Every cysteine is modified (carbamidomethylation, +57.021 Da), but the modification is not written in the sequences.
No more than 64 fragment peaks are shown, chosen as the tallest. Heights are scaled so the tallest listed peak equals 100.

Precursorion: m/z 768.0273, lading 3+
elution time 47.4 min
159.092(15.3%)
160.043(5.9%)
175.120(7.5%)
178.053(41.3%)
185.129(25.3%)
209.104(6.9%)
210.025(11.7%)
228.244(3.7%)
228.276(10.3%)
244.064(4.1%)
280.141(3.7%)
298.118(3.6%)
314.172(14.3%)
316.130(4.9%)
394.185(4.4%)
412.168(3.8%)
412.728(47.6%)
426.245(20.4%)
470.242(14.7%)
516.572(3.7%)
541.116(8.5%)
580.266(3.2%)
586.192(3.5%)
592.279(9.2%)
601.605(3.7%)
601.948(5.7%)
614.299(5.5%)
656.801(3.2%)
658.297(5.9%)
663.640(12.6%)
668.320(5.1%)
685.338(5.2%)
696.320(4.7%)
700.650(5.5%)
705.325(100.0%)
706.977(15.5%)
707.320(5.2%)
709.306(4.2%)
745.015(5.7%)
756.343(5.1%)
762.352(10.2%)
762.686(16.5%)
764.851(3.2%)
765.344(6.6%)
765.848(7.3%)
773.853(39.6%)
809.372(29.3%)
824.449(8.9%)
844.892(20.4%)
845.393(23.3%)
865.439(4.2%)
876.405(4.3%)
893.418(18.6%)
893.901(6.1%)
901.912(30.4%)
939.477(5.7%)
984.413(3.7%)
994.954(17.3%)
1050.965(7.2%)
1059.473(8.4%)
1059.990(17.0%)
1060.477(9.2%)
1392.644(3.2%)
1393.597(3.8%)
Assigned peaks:
ion	m/z
imm. W	159.092
y(1)	175.120
b(2)	185.129
internal AH	209.104
internal AAH	280.141
internal EW-H2O	298.118
b(3)	314.172
internal EW	316.130
internal NAAH	394.185
y(8) 2+	412.728
y(4)	426.245
y(9) 2+	470.242
y(11) 2+	592.279
b(5)	614.299
y(12) 2+	656.801
y(18) 3+	663.640
b(6)	685.338
y(13)-H2O 2+	696.320
y(13) 2+	705.325
precursor-NH3 3+	762.352
precursor-NH3 3+ M+1	762.686
y(14)-H2O 2+	764.851
y(14)-NH3 2+	765.344
y(14)-NH3 2+ M+1	765.848
y(14) 2+	773.853
y(15) 2+	809.372
y(8)	824.449
y(16) 2+	844.892
y(16) 2+ M+1	845.393
b(8)-NH3	876.405
y(17) 2+	901.912
y(9)	939.477
y(18) 2+	994.954
y(19)-NH3 2+	1050.965
y(19) 2+	1059.473
Potential peptides:
1) ALEWNAAHPEEDDGGQRPPGR - secure, 99%
Modified residues: none | Precursor error: +3.4 ppm | Bond coverage: 13 of 20 | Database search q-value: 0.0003

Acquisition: The biological source of the sample is Temnothorax nylanderi. Haemolymph in ammonium bicarbonate, reduced (DTT), alkylated (iodoacetamide), LysC/trypsin digested, C18 StageTip; nanoLC 50 cm C18, 90 min gradient, Orbitrap Exploris 480 Top20 DDA with HCD. The protein sample was treated with trypsin for digestion. Fragmentation used: HCD.